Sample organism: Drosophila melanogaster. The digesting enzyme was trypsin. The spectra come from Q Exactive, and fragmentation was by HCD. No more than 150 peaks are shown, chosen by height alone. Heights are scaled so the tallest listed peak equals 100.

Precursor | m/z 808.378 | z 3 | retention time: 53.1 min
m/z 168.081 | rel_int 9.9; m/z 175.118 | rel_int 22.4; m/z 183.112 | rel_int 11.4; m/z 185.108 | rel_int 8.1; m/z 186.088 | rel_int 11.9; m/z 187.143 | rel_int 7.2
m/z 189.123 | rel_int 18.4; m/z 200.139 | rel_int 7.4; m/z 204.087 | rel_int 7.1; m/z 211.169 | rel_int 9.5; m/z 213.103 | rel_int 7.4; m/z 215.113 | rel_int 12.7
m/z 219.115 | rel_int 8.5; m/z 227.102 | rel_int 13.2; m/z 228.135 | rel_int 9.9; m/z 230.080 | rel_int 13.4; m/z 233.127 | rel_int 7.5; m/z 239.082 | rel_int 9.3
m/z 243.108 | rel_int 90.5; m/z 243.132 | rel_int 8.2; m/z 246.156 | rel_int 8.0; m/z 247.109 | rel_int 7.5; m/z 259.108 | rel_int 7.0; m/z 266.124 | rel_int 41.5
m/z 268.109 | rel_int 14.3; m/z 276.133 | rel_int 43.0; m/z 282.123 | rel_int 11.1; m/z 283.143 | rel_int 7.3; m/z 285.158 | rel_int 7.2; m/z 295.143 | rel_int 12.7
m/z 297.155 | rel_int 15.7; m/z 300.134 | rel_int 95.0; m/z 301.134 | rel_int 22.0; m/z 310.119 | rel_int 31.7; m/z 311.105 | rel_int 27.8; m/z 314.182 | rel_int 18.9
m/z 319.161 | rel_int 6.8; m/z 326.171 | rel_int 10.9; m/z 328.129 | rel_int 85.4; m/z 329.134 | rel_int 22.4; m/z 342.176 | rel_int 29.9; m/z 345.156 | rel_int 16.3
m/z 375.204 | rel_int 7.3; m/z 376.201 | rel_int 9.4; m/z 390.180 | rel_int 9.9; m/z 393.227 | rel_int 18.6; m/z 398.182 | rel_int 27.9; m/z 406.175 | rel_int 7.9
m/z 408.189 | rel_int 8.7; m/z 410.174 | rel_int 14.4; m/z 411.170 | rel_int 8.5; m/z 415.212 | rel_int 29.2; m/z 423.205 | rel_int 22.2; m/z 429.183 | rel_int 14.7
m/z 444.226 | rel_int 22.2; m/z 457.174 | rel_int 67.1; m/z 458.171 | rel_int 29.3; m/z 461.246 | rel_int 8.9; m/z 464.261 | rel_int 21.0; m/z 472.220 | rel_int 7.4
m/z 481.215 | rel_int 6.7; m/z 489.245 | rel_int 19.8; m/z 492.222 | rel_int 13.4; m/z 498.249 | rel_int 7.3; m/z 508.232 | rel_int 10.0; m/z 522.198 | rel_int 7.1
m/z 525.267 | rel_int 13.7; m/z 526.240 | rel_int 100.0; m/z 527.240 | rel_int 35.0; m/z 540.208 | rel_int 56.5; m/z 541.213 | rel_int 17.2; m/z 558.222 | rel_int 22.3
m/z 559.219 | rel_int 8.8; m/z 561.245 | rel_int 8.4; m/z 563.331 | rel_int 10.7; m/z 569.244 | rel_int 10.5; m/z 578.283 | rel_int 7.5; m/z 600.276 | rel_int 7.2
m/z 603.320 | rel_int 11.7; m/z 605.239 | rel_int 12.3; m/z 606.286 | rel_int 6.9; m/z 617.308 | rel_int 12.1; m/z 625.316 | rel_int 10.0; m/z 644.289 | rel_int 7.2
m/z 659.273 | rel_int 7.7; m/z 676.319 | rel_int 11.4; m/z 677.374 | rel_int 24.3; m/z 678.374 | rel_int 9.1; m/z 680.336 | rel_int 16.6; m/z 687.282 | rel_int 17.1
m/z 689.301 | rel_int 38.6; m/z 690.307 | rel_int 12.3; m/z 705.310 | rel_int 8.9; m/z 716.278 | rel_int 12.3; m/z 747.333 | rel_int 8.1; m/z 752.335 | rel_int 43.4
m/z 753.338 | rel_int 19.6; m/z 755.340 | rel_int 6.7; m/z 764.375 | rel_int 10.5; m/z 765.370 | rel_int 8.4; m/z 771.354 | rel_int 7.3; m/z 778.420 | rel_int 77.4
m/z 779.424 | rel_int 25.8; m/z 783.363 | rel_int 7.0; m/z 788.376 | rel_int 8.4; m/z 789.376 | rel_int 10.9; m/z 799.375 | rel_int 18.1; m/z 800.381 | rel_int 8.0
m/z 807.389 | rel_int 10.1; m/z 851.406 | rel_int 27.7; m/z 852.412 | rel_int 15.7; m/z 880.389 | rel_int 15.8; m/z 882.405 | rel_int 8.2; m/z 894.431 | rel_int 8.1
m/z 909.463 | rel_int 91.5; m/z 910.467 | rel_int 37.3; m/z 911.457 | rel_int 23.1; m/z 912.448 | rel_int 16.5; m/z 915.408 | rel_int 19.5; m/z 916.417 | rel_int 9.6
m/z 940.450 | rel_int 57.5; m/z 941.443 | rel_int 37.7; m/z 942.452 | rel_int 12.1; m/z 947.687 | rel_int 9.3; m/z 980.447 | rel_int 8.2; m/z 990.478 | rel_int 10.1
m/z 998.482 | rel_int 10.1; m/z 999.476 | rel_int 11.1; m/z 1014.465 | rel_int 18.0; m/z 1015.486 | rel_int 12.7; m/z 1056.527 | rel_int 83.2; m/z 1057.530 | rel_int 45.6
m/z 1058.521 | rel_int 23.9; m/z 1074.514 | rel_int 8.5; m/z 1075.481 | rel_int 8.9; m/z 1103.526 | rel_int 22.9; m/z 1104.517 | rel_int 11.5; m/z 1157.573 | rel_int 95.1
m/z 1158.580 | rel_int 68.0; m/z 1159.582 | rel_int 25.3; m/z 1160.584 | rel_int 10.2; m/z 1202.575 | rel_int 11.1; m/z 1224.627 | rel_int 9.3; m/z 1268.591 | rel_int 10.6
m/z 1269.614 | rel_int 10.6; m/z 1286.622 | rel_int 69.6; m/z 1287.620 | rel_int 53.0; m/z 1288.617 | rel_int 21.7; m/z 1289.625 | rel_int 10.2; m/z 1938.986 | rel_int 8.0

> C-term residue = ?
Residue: alanine (A).

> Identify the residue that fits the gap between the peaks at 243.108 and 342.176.
The step is 99.068; valine (V) has residue mass 99.068 and matches it.

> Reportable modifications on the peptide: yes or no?
Yes, the peptide is modified: oxidation on M10.

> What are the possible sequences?
GGQVFQFFYM[Oxidation]VYPYHQPEVA (0.99)

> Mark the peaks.
189.123 → y2
215.113 → a3
243.108 → b3
314.182 → a4
342.176 → b4
415.212 → y4
472.220 → b5-NH3
489.245 → b5
525.267 → y5-H2O
526.240 → y5-NH3
527.240 → y5-NH3 iso1
600.276 → b6-NH3
617.308 → b6
680.336 → y6
747.333 → b7-NH3
764.375 → b7
894.431 → b8-NH3
911.457 → b8
940.450 → y8
1074.514 → b9
1103.526 → y9
1202.575 → y10

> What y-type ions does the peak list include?
y2, y4, y6, y8, y9 and y10.

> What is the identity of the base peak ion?
It is y5-NH3 at m/z 526.240: the last 5 residues (QPEVA), charge 1+ after loss of ammonia.

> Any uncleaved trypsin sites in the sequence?
The peptide contains none.

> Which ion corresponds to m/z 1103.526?
mz=1103.526; ion=y9; description=the last 9 residues (YPYHQPEVA), charge 1+